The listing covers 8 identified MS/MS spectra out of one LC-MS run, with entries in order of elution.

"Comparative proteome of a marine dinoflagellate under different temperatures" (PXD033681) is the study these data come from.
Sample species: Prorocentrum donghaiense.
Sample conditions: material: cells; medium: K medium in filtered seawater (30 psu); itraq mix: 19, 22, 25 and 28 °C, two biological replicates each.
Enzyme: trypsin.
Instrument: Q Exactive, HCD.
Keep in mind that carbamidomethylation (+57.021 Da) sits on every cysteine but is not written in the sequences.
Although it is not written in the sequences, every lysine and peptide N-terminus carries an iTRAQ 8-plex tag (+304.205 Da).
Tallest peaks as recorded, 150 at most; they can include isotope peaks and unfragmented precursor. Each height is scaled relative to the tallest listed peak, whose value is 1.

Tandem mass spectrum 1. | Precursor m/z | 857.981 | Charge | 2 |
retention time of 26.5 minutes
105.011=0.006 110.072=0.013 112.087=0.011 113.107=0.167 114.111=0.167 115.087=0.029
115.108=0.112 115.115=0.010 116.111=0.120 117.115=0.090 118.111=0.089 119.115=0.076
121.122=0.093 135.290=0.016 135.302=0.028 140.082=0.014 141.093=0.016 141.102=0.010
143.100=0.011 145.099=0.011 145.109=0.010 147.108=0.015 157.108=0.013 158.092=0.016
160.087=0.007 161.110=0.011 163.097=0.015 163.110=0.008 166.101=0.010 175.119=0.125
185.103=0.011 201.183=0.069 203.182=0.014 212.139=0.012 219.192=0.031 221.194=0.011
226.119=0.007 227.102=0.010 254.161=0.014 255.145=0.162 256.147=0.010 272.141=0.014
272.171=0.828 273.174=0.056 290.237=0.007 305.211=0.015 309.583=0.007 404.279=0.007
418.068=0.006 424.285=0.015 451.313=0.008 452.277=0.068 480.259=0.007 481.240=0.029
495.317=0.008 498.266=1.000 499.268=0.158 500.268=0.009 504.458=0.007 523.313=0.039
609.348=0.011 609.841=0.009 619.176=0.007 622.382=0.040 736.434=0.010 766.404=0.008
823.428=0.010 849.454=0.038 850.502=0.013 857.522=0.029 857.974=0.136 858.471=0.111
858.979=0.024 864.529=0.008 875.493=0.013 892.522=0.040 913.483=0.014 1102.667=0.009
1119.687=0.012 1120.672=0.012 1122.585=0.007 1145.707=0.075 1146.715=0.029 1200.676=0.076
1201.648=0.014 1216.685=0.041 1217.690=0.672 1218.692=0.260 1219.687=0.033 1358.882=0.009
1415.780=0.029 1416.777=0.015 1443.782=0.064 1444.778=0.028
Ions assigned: 175.12 y1 +R, 272.17 y2 +P, 498.27 y4 +PE, 823.43 y7 +PLD, 452.28 b1 +F, 523.31 b2 +A, 622.38 b3 +V, 736.43 b4 +N, 892.52 b5 +R, 1102.67 b7 +PL, 1217.69 b8 +D, 609.35 b8^2+, 1443.78 b10 +PE, 157.11 y1-H2O, 158.09 y1-NH3, 254.16 y2-H2O, 255.15 y2-NH3, 480.26 y4-H2O, 481.24 y4-NH3, 875.49 b5-NH3, 1200.68 b8-NH3, 424.29 a1, 495.32 a2, 864.53 a5, 1415.78 a10, 849.45 prec-NH3^2+, 857.97 prec^2+, 227.10 int PE, 112.09 imm. R-NH3, 305.21 tag ion, 113.11 tag reporter, 114.11 tag reporter, 115.11 tag reporter, 115.12 tag reporter, 116.11 tag reporter, 117.12 tag reporter, 118.11 tag reporter, 119.12 tag reporter, 121.12 tag reporter, 256.15 y2-NH3 M+1, 273.17 y2 M+1, 499.27 y4 M+1, 500.27 y4 M+2, 858.47 prec^2+ M+1, 858.98 prec^2+ M+2, 1218.69 b8 M+1, 1219.69 b8 M+2, 1416.78 a10 M+1, 1444.78 b10 M+1
Suggested sequence: FAVNRPLDPEPR, confident
Chemical formula: C70[13C]7H123N22[15N]O21
Theoretical neutral mass: 1713.9469 Da
Share of listed intensity explained: 88%
Bond coverage: 9 of 11

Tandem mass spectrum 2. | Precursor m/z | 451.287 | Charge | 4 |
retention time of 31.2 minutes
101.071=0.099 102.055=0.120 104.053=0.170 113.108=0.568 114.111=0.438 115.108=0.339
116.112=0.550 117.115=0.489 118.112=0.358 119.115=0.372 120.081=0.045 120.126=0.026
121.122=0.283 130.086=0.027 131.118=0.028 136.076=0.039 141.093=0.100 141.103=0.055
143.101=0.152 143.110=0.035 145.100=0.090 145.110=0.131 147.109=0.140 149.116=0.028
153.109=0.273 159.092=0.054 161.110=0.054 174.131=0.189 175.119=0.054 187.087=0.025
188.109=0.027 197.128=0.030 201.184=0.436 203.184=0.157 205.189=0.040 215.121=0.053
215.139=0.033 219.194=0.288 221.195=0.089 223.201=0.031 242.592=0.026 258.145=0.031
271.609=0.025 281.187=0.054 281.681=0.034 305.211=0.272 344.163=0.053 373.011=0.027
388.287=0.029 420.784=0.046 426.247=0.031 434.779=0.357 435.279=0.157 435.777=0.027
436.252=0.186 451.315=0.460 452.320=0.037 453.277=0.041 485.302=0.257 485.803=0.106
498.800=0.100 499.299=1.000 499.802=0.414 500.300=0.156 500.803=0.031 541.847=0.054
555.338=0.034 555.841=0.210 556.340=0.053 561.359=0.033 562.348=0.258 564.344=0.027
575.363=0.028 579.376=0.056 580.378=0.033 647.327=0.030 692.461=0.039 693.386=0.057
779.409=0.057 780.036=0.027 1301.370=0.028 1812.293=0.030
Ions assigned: 579.38 y2 +QK, 692.46 y3 +L, 436.25 b1 +M, 434.78 b2^2+ +K, 499.30 b3^2+ +E, 555.84 b4^2+ +I, 562.35 y2-NH3, 281.68 y2-NH3^2+, 101.07 imm. Q, 102.06 imm. E, 104.05 imm. M, 305.21 tag ion, 113.11 tag reporter, 114.11 tag reporter, 115.11 tag reporter, 116.11 tag reporter, 117.12 tag reporter, 118.11 tag reporter, 119.12 tag reporter, 121.12 tag reporter, 435.28 b2^2+ M+1, 435.78 b2^2+ M+2, 499.80 b3^2+ M+1, 500.30 b3^2+ M+2, 500.80 b3^2+ M+3, 556.34 b4^2+ M+1, 580.38 y2 M+1
Suggested sequence: MKEILQK, confident
Chemical formula: C60[13C]21H144N19[15N]3O20S
Theoretical neutral mass: 1801.1264 Da
Share of listed intensity explained: 61%
Bond coverage: 5 of 6

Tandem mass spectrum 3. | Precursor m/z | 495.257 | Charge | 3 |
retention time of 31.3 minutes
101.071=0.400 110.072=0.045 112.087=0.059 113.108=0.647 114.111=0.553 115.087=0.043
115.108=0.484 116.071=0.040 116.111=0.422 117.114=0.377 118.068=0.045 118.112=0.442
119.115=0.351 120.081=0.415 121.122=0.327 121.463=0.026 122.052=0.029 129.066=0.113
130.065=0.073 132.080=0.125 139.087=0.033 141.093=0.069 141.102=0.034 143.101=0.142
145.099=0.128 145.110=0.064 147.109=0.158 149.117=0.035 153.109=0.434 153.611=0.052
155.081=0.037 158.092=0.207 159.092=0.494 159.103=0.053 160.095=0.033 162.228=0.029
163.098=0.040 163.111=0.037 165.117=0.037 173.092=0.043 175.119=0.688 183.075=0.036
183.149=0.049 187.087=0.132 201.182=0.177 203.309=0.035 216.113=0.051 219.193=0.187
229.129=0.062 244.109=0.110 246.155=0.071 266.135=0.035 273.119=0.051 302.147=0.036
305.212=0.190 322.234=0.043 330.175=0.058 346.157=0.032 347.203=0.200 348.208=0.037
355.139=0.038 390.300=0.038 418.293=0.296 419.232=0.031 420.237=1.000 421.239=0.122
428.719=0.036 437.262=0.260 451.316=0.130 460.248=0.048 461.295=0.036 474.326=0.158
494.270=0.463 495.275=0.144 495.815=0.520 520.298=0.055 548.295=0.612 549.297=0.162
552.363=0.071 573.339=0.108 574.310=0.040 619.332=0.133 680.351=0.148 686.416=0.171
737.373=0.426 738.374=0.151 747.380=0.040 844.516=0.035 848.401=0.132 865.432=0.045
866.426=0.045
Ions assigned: 175.12 y1 +R, 246.16 y2 +A, 347.20 y3 +T, 680.35 y5 +WF, 737.37 y6 +G, 865.43 y7 +Q, 420.24 b1 +D, 548.30 b2 +Q, 619.33 b3 +A, 747.38 b4 +Q, 158.09 y1-NH3, 229.13 y2-NH3, 330.18 y3-NH3, 848.40 y7-NH3, 520.30 a2, 155.08 int TA-H2O, 173.09 int TA, 216.11 int GW-CO, 244.11 int GW, 101.07 imm. Q, 112.09 imm. R-NH3, 159.09 imm. W, 305.21 tag ion, 113.11 tag reporter, 114.11 tag reporter, 115.11 tag reporter, 116.11 tag reporter, 117.11 tag reporter, 118.11 tag reporter, 119.12 tag reporter, 121.12 tag reporter, 160.10 imm. W M+1, 348.21 y3 M+1, 421.24 b1 M+1, 549.30 b2 M+1, 738.37 y6 M+1
Suggested sequence: DQAQGWFTAR, confident
Chemical formula: C59[13C]7H98N19[15N]O19
Theoretical neutral mass: 1482.7522 Da
Share of listed intensity explained: 62%
Bond coverage: 8 of 9

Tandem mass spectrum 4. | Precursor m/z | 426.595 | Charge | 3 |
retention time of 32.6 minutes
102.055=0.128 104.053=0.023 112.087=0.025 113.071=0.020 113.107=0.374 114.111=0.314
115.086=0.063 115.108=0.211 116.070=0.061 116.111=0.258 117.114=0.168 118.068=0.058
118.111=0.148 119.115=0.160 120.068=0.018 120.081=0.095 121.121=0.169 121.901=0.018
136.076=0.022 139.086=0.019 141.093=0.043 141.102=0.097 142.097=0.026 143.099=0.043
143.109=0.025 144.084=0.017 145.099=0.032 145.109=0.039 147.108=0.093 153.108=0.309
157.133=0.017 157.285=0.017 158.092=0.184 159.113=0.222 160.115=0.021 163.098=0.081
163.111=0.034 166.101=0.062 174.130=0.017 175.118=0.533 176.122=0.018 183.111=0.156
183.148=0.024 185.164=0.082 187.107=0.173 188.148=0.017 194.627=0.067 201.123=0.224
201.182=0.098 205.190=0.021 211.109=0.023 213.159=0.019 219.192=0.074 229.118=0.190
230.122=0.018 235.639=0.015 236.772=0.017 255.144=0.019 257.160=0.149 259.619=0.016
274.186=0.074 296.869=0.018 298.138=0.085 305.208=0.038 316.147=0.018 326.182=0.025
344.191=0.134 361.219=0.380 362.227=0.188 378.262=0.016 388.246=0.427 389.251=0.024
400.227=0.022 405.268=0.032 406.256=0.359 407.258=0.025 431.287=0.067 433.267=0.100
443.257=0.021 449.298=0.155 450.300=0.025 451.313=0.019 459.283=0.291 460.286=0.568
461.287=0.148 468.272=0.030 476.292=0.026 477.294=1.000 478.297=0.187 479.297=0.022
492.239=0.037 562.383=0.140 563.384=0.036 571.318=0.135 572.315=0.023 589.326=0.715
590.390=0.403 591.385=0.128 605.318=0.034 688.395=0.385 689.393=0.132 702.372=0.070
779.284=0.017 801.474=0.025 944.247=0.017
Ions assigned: 175.12 y1 +R, 274.19 y2 +V, 361.22 y3 +S, 460.29 y4 +V, 589.33 y5 +E, 688.40 y6 +V, 801.47 y7 +L, 406.26 b1 +T, 477.29 b2 +A, 158.09 y1-NH3, 257.16 y2-NH3, 344.19 y3-NH3, 443.26 y4-NH3, 571.32 y5-H2O, 459.28 b2-H2O, 378.26 a1, 449.30 a2, 562.38 a3, 159.11 int VS-CO, 185.16 int LV-CO, 187.11 int VS, 201.12 int VE-CO, 211.11 int VE-H2O, 213.16 int LV, 229.12 int VE, 298.14 int EVS-H2O, 316.15 int EVS, 102.06 imm. E, 112.09 imm. R-NH3, 113.11 tag reporter, 114.11 tag reporter, 115.11 tag reporter, 116.11 tag reporter, 117.11 tag reporter, 118.11 tag reporter, 119.12 tag reporter, 121.12 tag reporter, 160.12 int VS-CO M+1, 176.12 y1 M+1, 230.12 int VE M+1, 407.26 b1 M+1, 450.30 a2 M+1, 461.29 y4 M+1, 478.30 b2 M+1, 479.30 b2 M+2, 563.38 a3 M+1, 689.39 y6 M+1
Suggested sequence: TALVEVSVR, confident
Chemical formula: C49[13C]7H100N15[15N]O17
Theoretical neutral mass: 1276.7658 Da
Share of listed intensity explained: 71%
Bond coverage: 8 of 8

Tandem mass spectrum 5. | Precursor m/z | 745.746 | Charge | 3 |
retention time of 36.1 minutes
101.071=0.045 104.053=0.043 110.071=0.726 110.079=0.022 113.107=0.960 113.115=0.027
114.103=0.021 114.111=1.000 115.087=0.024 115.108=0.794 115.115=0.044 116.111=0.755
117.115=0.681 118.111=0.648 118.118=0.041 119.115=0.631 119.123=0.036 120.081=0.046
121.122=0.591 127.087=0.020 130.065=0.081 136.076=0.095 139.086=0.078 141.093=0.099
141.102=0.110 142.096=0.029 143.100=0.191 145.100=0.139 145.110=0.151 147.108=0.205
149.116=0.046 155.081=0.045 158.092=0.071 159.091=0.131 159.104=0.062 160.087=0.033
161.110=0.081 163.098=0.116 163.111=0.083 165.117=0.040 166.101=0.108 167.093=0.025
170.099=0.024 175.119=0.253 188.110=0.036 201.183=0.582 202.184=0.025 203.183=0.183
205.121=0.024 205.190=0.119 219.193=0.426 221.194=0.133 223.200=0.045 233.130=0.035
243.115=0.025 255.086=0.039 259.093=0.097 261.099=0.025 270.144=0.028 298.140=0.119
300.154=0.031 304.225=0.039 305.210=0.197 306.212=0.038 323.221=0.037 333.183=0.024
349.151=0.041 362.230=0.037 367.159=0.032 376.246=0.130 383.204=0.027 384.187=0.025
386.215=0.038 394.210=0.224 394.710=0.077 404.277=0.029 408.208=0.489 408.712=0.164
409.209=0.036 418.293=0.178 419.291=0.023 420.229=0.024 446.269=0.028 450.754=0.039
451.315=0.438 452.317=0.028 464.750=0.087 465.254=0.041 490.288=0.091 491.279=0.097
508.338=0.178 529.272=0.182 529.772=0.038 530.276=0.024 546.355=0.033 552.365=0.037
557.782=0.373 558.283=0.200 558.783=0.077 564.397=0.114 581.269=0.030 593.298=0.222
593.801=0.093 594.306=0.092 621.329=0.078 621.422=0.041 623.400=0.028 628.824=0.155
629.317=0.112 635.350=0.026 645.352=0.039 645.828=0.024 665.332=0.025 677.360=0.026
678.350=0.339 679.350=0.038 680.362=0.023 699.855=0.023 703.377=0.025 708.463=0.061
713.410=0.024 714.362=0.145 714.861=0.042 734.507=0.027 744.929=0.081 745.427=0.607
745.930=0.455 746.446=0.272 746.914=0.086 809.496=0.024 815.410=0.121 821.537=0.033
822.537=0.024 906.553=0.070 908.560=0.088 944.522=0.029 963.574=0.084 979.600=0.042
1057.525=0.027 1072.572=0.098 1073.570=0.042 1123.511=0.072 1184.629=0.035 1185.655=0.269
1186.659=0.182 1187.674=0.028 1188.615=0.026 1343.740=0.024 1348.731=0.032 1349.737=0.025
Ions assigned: 451.32 y1 +K, 564.40 y2 +L, 734.51 y4 +GL, 821.54 y5 +S, 908.56 y6 +S, 979.60 y7 +A, 376.25 b1 +A, 490.29 b2 +N, 621.33 b3 +M, 678.35 b4 +G, 815.41 b5 +H, 408.21 b5^2+, 464.75 b6^2+ +L, 1057.53 b7 +E, 529.27 b7^2+, 557.78 b8^2+ +G, 593.30 b9^2+ +A, 628.82 b10^2+ +A, 446.27 y6-NH3^2+, 300.15 int LEG, 104.05 imm. M, 110.07 imm. H, 305.21 tag ion, 113.11 tag reporter, 113.12 tag reporter, 114.10 tag reporter, 114.11 tag reporter, 115.11 tag reporter, 115.12 tag reporter, 116.11 tag reporter, 117.12 tag reporter, 118.11 tag reporter, 118.12 tag reporter, 119.12 tag reporter, 119.12 tag reporter, 121.12 tag reporter, 306.21 tag ion M+1, 408.71 b5^2+ M+1, 409.21 b5^2+ M+2, 452.32 y1 M+1, 465.25 b6^2+ M+1, 529.77 b7^2+ M+1, 530.28 b7^2+ M+2, 558.28 b8^2+ M+1, 558.78 b8^2+ M+2, 593.80 b9^2+ M+1, 594.31 b9^2+ M+2, 679.35 b4 M+1, 822.54 y5 M+1
Suggested sequence: ANMGHLEGAAASSGLLK, confident
Chemical formula: C82[13C]14H163N27[15N]2O29S
Theoretical neutral mass: 2234.2303 Da
Share of listed intensity explained: 56%
Bond coverage: 15 of 16

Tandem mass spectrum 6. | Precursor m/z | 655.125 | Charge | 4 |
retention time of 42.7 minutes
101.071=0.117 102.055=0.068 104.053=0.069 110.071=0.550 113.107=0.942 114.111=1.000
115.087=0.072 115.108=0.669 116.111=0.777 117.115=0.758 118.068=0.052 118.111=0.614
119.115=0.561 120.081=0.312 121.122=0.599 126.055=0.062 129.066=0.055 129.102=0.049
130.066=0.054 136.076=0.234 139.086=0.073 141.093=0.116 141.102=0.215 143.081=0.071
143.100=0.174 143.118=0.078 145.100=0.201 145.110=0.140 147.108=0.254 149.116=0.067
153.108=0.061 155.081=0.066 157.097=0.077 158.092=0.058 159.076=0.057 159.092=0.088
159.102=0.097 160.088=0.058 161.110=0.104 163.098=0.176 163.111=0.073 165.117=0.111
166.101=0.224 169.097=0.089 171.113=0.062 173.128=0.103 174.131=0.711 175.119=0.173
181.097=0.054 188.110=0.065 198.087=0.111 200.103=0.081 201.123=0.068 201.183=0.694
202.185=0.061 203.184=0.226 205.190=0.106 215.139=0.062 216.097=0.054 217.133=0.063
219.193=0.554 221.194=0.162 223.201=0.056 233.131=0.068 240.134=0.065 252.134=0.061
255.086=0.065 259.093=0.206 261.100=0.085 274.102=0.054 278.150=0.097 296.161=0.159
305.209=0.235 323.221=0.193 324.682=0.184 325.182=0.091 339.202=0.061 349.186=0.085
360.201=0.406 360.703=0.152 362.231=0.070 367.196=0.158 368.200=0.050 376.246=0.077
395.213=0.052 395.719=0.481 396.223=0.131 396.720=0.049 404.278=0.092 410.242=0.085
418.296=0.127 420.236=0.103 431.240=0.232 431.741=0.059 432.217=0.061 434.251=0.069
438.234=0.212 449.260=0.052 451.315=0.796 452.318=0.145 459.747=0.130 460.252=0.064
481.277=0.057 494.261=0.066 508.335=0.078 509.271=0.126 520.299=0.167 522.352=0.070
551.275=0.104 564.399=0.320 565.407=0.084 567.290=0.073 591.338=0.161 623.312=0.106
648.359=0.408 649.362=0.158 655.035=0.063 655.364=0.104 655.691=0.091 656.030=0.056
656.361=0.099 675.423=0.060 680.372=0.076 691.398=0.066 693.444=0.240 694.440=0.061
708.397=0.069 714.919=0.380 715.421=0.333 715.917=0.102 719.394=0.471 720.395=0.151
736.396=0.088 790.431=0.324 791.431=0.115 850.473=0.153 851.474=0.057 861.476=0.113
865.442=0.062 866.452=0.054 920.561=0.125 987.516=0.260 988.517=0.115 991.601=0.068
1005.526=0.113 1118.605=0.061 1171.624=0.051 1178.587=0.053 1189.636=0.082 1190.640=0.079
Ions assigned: 451.32 y1 +K, 564.40 y2 +L, 693.44 y3 +E, 920.56 y6 +GGI, 991.60 y7 +A, 714.92 y12^2+, 362.23 b1 +G, 449.26 b2 +S, 520.30 b3 +A, 591.34 b4 +A, 648.36 b5 +G, 719.39 b6 +A, 790.43 b7 +A, 861.48 b8 +A, 1005.53 b10 +GS, 1118.61 b11 +L, 1189.64 b12 +A, 675.42 y3-H2O, 987.52 b10-H2O, 1171.62 b12-H2O, 691.40 a6, 198.09 int AGS-H2O, 200.10 int AAG, 216.10 int AGS, 278.15 int PPT-H2O, 296.16 int PPT, 367.20 int APPT, 438.23 int PPTAA, 509.27 int PPTAAA, 102.06 imm. E, 305.21 tag ion, 113.11 tag reporter, 114.11 tag reporter, 115.11 tag reporter, 116.11 tag reporter, 117.12 tag reporter, 118.11 tag reporter, 119.12 tag reporter, 121.12 tag reporter, 368.20 int APPT M+1, 452.32 y1 M+1, 565.41 y2 M+1, 649.36 b5 M+1, 715.42 y12^2+ M+1, 715.92 y12^2+ M+2, 720.40 b6 M+1, 791.43 b7 M+1, 988.52 b10-H2O M+1, 1190.64 b12 M+1
Suggested sequence: GSAAGAAAGSLAPPTAAAGGIELK, confident
Chemical formula: C100[13C]14H193N31[15N]2O36
Theoretical neutral mass: 2616.4696 Da
Share of listed intensity explained: 50%
Bond coverage: 16 of 23

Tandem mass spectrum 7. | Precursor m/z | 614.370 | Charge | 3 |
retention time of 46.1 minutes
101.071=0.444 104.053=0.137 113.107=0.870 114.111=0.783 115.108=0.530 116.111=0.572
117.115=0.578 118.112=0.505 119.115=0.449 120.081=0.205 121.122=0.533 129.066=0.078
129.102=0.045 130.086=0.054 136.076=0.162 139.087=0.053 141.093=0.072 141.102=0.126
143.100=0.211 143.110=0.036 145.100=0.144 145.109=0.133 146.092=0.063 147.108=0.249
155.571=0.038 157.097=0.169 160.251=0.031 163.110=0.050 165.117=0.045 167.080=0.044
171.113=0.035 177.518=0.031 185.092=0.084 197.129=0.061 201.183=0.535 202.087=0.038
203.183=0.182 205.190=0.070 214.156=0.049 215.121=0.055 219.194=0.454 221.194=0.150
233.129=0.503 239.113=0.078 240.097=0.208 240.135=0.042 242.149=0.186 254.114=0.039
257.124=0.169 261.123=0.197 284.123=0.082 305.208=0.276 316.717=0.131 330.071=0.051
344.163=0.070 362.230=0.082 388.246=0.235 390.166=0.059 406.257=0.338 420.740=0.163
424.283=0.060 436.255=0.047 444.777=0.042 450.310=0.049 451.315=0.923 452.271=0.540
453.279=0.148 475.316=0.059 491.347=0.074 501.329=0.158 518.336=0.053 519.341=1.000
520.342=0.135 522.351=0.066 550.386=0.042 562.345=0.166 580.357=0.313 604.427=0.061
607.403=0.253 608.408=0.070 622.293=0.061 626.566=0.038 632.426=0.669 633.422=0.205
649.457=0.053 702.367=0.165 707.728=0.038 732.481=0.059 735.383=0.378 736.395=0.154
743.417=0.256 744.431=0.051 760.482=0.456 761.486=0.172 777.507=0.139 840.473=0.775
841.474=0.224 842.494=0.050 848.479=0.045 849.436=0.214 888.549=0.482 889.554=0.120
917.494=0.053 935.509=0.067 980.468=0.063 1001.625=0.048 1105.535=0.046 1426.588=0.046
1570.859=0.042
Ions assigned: 451.32 y1 +K, 580.36 y2 +E, 743.42 y3 +Y, 840.47 y4 +P, 420.74 y4^2+, 406.26 b1 +T, 519.34 b2 +L, 632.43 b3 +L, 760.48 b4 +Q, 888.55 b5 +Q, 1001.63 b6 +L, 562.35 y2-H2O, 501.33 b2-H2O, 491.35 a2, 604.43 a3, 390.17 int PYE, 101.07 imm. Q, 136.08 imm. Y, 113.11 tag reporter, 114.11 tag reporter, 115.11 tag reporter, 116.11 tag reporter, 117.12 tag reporter, 118.11 tag reporter, 119.12 tag reporter, 121.12 tag reporter, 520.34 b2 M+1, 761.49 b4 M+1, 841.47 y4 M+1, 889.55 b5 M+1
Suggested sequence: TLLQQLPYEK, confident
Chemical formula: C71[13C]14H141N19[15N]2O23
Theoretical neutral mass: 1840.0920 Da
Share of listed intensity explained: 56%
Bond coverage: 9 of 9

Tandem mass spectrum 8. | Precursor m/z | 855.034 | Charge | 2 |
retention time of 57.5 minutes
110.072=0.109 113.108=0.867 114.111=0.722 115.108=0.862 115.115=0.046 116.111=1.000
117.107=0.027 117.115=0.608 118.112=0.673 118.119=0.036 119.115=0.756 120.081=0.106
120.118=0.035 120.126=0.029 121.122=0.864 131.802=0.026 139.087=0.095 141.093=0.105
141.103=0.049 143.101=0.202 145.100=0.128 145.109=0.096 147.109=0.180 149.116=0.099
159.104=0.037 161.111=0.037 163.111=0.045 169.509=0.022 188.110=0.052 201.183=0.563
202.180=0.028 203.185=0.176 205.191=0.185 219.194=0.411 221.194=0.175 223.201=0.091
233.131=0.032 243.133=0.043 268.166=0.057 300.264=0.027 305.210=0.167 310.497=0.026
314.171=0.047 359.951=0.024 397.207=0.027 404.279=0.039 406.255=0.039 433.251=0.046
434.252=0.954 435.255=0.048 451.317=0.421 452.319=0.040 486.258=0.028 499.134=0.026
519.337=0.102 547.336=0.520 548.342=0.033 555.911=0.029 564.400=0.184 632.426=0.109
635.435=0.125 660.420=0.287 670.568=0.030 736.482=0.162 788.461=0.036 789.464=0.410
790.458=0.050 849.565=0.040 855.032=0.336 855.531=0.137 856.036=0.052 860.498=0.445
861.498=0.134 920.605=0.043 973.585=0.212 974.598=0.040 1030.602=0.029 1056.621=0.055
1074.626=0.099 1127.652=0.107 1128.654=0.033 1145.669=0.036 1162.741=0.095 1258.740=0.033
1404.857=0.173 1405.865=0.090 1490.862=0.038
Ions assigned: 451.32 y1 +K, 564.40 y2 +L, 635.44 y3 +A, 736.48 y4 +T, 849.57 y5 +I, 920.61 y6 +A, 1162.74 y8 +LE, 434.25 b1 +E, 547.34 b2 +L, 660.42 b3 +L, 789.46 b4 +E, 860.50 b5 +A, 973.59 b6 +I, 1074.63 b7 +T, 1145.67 b8 +A, 1258.74 b9 +L, 1056.62 b7-H2O, 1127.65 b8-H2O, 406.26 a1, 519.34 a2, 632.43 a3, 855.03 prec^2+, 243.13 int LE, 314.17 int LEA, 305.21 tag ion, 113.11 tag reporter, 114.11 tag reporter, 115.11 tag reporter, 115.12 tag reporter, 116.11 tag reporter, 117.11 tag reporter, 117.12 tag reporter, 118.11 tag reporter, 118.12 tag reporter, 119.12 tag reporter, 120.12 tag reporter, 121.12 tag reporter, 435.26 b1 M+1, 452.32 y1 M+1, 548.34 b2 M+1, 855.53 prec^2+ M+1, 856.04 prec^2+ M+2, 861.50 b5 M+1, 1128.65 b8-H2O M+1
Suggested sequence: ELLEAITALK, confident
Chemical formula: C64[13C]14H137N17[15N]2O22
Theoretical neutral mass: 1708.0596 Da
Share of listed intensity explained: 76%
Bond coverage: 9 of 9